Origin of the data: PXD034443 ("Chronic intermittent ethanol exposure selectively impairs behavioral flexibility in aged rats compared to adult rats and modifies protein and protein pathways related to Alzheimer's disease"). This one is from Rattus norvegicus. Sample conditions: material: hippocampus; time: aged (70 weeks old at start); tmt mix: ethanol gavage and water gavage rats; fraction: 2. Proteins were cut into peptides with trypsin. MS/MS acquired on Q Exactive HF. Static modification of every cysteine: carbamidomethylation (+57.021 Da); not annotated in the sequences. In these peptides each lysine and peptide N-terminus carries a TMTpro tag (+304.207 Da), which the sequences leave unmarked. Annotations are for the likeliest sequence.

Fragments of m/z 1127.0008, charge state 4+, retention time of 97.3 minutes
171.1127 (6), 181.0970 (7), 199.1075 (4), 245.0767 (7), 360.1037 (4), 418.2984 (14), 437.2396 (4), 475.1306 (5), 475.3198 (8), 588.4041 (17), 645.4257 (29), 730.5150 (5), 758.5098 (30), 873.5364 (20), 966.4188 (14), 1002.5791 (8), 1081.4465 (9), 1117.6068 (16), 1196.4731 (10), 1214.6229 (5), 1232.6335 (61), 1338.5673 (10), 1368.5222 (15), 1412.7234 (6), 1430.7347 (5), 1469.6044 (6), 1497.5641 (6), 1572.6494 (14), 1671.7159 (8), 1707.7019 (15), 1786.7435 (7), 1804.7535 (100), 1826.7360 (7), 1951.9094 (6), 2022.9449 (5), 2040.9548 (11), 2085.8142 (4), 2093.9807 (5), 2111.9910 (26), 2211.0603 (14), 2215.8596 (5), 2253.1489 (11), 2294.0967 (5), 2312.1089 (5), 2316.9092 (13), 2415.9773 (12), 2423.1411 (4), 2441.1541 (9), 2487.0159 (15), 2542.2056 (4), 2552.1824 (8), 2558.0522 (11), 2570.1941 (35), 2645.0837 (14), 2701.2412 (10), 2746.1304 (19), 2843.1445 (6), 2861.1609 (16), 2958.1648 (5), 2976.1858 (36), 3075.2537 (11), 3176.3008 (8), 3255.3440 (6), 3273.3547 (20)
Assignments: y16 1804.7535, b9 1232.6335, y27 2976.1858, b22 2570.1941, b5 758.5098, b4 645.4257, y30 3273.3547, b6 873.5364, y25 2746.1304, b3 588.4041, b8 1117.6068, y26 2861.1609, y22 2487.0159, y12 1368.5222, y15 1707.7019, y8 966.4188, y24 2645.0837, b1 418.2984, y20 2316.9092, y21 2415.9773, y28 3075.2537, y23 2558.0522, y10 1196.4731, b23 2701.2412, y9 1081.4465, b21 2441.1541, y29 3176.3008, b7 1002.5791, b2 475.3198, b22-H2O 2552.1824, internal-PT-H2O 181.0970, y16-H2O 1786.7435, internal-DE 245.0767, y13 1497.5641, y26-H2O 2843.1445, y30-H2O 3255.3440, b11-H2O 1412.7234, internal-GL 171.1127, y27-H2O 2958.1648, b9-H2O 1214.6229, a5 730.5150, internal-DEDD 475.1306, y19 2215.8596, b11 1430.7347, internal-PPLE 437.2396, a22 2542.2056, internal-DED 360.1037, b21-H2O 2423.1411, internal-PT 199.1075
Assignment: LGLGIDEDDPTVDDTSAAVTEEMPPLEGDDDTSRMEEVD plus a sodium ion in place of a proton (+21.982 Da), site not determined [probable]
Measured neutral mass: 4503.974 Da